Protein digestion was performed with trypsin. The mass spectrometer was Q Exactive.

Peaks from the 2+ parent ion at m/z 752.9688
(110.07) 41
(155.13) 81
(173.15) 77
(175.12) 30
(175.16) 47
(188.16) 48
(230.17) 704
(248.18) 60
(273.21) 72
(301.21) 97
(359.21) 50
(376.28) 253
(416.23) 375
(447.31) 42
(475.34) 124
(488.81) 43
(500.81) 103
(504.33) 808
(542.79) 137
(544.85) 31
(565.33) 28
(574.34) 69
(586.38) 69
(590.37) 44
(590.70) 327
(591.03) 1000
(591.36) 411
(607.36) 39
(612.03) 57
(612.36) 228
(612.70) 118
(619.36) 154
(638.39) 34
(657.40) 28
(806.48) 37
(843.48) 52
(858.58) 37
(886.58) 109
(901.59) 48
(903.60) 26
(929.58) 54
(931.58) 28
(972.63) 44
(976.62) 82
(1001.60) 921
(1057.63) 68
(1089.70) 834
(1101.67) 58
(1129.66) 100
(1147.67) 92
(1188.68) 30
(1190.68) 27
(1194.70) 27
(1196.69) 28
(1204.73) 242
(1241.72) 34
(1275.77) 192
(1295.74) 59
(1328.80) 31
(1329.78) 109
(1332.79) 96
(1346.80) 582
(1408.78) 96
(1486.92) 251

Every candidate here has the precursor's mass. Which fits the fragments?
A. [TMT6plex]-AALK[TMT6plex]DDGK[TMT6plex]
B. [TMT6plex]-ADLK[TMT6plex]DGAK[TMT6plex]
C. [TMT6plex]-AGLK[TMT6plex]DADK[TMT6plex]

B.

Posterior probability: 0.95
Not ruled out: [TMT6plex]-ADIK[TMT6plex]DGAK[TMT6plex], probability 0.05
Fragment assignments, taking the likeliest candidate: y1 = 376.28 | y2 = 447.31 | y3 = 504.33 | y4 = 619.36 | y5 = 976.62 | y5²⁺ = 488.81 | y6 = 1089.70 | y7 = 1204.73 | b1 = 301.21 | b2 = 416.23 | b4 = 886.58 | b5 = 1001.60 | b7 = 1129.66 | b7²⁺ = 565.33 | a1 = 273.21 | a4 = 858.58 | a7 = 1101.67 | internal DLK[TMT6plex] = 586.38 | tag ion = 230.17